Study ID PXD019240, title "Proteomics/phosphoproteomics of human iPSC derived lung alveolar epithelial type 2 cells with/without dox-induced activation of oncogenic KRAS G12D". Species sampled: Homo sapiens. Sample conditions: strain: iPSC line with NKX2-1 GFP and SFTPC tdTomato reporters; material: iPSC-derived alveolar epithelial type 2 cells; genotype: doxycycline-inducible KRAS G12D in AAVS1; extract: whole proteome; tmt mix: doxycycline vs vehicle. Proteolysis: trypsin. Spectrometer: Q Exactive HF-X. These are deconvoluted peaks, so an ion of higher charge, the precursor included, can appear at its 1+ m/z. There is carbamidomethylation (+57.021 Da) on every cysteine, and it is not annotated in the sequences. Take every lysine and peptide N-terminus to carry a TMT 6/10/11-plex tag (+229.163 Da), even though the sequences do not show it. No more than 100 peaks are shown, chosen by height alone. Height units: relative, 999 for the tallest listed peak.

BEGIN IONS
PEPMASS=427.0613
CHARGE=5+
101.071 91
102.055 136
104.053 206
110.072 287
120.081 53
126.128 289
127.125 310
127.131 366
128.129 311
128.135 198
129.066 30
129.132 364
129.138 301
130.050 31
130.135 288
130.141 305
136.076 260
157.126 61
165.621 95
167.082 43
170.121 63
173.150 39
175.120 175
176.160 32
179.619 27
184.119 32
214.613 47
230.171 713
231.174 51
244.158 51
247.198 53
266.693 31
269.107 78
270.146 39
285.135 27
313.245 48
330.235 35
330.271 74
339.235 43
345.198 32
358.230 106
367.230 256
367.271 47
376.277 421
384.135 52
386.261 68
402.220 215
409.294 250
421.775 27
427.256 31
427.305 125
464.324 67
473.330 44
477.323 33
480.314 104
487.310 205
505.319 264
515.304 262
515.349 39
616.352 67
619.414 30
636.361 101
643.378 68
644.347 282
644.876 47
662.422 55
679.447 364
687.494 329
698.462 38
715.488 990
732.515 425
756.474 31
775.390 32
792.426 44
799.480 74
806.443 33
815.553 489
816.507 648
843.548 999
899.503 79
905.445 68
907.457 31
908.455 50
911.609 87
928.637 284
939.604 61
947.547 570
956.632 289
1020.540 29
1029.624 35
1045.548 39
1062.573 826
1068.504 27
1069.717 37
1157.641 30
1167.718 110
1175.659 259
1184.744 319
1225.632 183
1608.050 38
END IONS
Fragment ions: y1 +R at 175.120 | y2++ +K at 266.693 | y3 +F at 679.447 | y4 +H at 816.507 | y5 +M at 947.547 | y6 +D at 1062.573 | y7 +L at 1175.659 | y8++ +L at 644.876 | b1 +Q at 358.230 | b2 +K at 715.488 | b3 +Q at 843.548 | b4 +L at 956.632 | b5 +L at 1069.717 | b6 +D at 1184.744 | y2-NH3 at 515.349 | y3-NH3 at 662.422 | y4-NH3 at 799.480 | y6-NH3 at 1045.548 | y7-H2O at 1157.641 | y8-NH3++ at 636.361 | b2-NH3 at 698.462 | b4-NH3 at 939.604 | b6-NH3 at 1167.718 | a1 at 330.235 | a2 at 687.494 | a3 at 815.553 | a4 at 928.637 | int. MH at 269.107 | int. HF at 285.135 | int. DMH at 384.135 | imm Q at 101.071 | imm M at 104.053 | imm H at 110.072 | imm F at 120.081 | intact tag at 230.171 | reporter ion at 126.128 | reporter ion at 127.125 | reporter ion at 127.131 | reporter ion at 128.129 | reporter ion at 128.135 | reporter ion at 129.132 | reporter ion at 129.138 | reporter ion at 130.135 | reporter ion at 130.141 | intact tag isotope at 231.174
Putative IDs:
1. QKQLLDMHFKR (confidence 99%)
PTMs: only the fixed ones
Elemental formula: C88[13C]12H166N23[15N]3O22S
Monoisotopic mass: 2130.2704 Da
Error: -0.1 ppm
Intensity explained: 69%
Bonds covered: 10 of 10
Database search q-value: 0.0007
Protein: Transcriptional repressor CTCF (CTCF, P49711)
Location: 534-544
Measured neutral mass: 2130.270 Da
Stretches of unproven order: none